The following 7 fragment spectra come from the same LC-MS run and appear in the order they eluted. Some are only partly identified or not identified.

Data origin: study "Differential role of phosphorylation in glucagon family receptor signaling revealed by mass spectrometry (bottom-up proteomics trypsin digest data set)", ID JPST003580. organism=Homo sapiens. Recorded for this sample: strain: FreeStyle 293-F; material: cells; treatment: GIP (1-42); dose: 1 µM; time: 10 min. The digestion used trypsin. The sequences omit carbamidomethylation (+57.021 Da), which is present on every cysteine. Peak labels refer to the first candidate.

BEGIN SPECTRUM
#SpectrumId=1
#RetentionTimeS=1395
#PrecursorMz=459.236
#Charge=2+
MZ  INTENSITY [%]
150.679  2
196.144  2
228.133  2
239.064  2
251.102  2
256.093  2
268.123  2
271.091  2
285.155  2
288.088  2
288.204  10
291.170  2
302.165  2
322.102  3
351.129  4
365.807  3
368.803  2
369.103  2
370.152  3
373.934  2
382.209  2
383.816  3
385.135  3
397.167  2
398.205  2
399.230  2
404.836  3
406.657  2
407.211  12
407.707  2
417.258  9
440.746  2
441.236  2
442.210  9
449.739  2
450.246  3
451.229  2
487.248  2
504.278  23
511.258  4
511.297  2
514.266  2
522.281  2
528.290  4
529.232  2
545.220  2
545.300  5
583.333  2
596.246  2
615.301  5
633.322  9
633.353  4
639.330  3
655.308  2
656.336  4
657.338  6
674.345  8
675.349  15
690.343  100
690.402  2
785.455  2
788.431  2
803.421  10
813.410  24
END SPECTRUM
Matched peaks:
288.204 → y2 +IR
504.278 → y4 +SE
633.322 → y5 +E
690.343 → y6 +G
803.421 → y7 +L
228.133 → b2 +NL
285.155 → b3 +G
399.230 → y3-H2O
487.248 → y4-NH3
615.301 → y5-H2O
397.167 → b4-NH3
Best candidate: NLGESEIR
Probability: 0.99
Elemental formula: C37H64N12O15
Precursor neutral mass: 916.457 Da

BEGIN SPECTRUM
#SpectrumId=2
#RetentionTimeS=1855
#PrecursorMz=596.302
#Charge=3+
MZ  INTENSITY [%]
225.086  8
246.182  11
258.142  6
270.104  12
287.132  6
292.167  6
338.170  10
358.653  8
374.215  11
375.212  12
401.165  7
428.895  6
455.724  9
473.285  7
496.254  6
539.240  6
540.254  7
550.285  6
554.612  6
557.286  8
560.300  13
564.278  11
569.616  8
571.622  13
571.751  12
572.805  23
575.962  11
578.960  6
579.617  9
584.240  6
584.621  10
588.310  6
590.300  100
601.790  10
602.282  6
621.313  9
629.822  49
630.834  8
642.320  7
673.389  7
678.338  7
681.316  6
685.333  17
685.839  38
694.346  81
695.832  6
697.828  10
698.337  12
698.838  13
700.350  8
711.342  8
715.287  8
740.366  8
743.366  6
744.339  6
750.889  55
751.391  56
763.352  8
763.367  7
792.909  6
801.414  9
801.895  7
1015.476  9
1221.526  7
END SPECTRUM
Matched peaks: no assignments
Best candidate: none found
Precursor neutral mass: 1785.884 Da

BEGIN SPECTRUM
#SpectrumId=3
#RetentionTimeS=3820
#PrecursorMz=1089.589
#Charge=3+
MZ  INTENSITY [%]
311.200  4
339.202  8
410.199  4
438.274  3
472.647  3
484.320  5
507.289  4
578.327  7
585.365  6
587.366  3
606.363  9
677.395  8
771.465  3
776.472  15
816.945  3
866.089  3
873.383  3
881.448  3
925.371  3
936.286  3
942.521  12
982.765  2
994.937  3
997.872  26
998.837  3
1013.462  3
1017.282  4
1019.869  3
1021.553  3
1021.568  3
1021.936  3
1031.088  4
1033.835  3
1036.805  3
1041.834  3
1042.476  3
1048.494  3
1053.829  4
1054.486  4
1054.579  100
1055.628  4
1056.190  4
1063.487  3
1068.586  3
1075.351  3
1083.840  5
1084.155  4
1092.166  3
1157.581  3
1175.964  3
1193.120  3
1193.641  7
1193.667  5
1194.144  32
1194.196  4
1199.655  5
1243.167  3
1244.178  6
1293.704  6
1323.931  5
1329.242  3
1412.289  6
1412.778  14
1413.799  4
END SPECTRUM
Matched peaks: no assignments
Best candidate: not identified
Precursor neutral mass: 3265.745 Da

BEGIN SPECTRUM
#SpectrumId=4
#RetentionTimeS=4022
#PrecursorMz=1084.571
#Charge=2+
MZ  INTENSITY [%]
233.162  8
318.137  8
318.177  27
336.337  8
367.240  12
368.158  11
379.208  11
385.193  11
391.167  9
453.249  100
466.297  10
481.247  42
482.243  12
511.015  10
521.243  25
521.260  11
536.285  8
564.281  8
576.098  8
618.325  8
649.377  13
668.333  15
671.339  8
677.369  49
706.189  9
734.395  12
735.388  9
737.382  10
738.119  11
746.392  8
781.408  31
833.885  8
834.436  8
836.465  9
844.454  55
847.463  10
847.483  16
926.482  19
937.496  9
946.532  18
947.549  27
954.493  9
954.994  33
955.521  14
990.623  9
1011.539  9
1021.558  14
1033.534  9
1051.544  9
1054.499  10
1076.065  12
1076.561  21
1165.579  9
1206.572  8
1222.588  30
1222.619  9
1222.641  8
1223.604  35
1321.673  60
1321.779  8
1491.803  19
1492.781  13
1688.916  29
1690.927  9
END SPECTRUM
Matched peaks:
521.260 → y5
668.333 → y6 +F
781.408 → y7 +L
937.496 → y9 +GV
1051.544 → y10 +N
1165.579 → y11 +N
1222.619 → y12 +G
1321.673 → y13 +V
1491.803 → y15 +GI
746.392 → y15++
844.454 → y17++ +PV
954.493 → y19++ +GY
318.177 → b3 +IFG
481.247 → b4 +Y
677.369 → b6 +PV
734.395 → b7 +G
847.463 → b8 +I
946.532 → b9 +V
1033.534 → y10-H2O
737.382 → y15-H2O++
233.162 → a2
453.249 → a4
1076.065 → parent-NH3++
368.158 → internal-FGY
1076.561 → parent-NH3++ iso1
Best candidate: IFGYPVGIVGNNGVLFSESAK
Probability: 0.99
Elemental formula: C101H154N24O29
Precursor neutral mass: 2167.127 Da

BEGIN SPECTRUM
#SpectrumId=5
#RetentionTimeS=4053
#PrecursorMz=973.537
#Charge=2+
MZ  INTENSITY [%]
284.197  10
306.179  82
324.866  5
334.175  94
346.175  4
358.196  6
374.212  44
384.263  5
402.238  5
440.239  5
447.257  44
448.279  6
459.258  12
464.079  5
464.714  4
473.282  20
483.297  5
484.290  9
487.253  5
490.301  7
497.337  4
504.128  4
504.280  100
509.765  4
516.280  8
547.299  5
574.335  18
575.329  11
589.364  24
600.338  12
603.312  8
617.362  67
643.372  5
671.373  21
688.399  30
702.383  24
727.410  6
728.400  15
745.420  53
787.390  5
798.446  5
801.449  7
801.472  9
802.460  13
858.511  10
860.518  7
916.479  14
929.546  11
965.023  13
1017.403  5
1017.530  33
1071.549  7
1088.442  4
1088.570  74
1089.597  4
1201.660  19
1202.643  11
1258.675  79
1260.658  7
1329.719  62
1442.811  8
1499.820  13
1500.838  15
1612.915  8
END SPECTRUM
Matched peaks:
447.257 → y4
504.280 → y5 +G
617.362 → y6 +I
688.399 → y7 +A
801.472 → y8 +I
929.546 → y9 +Q
1017.530 → b9
1258.675 → b11 +QI
1329.719 → b12 +A
1442.811 → b13 +I
1499.820 → b14 +G
487.253 → y5-NH3
600.338 → y6-NH3
671.373 → y7-NH3
965.023 → parent-NH3++
Best candidate: QLTIFNTQAQIAIGGKDK
Probability: 0.90
Elemental formula: C86H144N24O27
Precursor neutral mass: 1945.059 Da

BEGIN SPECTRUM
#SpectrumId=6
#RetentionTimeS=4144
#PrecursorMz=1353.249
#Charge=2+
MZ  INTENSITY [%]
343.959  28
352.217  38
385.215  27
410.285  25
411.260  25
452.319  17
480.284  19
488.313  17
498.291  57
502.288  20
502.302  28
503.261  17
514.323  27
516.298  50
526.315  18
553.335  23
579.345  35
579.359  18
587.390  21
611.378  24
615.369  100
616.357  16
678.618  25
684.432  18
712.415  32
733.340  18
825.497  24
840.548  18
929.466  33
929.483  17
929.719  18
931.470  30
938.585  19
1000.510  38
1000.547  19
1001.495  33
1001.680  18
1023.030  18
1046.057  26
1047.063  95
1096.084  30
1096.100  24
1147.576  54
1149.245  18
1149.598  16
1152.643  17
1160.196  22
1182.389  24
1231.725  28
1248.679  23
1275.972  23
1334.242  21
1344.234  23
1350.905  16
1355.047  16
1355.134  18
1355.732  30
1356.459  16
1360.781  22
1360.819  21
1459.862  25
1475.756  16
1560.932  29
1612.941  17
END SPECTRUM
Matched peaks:
503.261 → y4
733.340 → y6 +TE
929.466 → y8 +PV
1000.510 → y9 +A
1147.576 → y10 +F
1046.057 → y19++
516.298 → b5
615.369 → b6 +V
712.415 → b7 +P
825.497 → b8 +L
938.585 → b9 +L
1231.725 → b12 +GVH
1360.781 → b13 +E
1459.862 → b14 +V
385.215 → b4-H2O
498.291 → b5-H2O
1344.234 → parent-H2O++
411.260 → internal-TLVP
Best candidate: STLTLVPLLGVHEVVFAPVTEEQAR
Probability: 0.99
Elemental formula: C123H201N31O37
Precursor neutral mass: 2704.483 Da

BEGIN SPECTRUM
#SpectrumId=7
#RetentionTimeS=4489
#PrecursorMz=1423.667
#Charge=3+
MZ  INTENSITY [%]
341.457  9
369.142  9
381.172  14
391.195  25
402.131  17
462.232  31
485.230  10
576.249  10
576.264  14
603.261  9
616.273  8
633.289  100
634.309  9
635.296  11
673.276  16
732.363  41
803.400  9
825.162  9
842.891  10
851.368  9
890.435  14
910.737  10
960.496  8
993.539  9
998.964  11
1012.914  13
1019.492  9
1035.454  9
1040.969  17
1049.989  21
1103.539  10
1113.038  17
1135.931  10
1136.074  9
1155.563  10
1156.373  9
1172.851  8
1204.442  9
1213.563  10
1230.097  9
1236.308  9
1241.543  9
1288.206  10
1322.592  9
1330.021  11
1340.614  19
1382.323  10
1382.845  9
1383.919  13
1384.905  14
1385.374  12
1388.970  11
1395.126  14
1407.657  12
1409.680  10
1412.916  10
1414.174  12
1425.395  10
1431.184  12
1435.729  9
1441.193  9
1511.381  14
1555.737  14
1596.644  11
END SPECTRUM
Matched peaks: no assignments
Best candidate: not identified
Precursor neutral mass: 4267.979 Da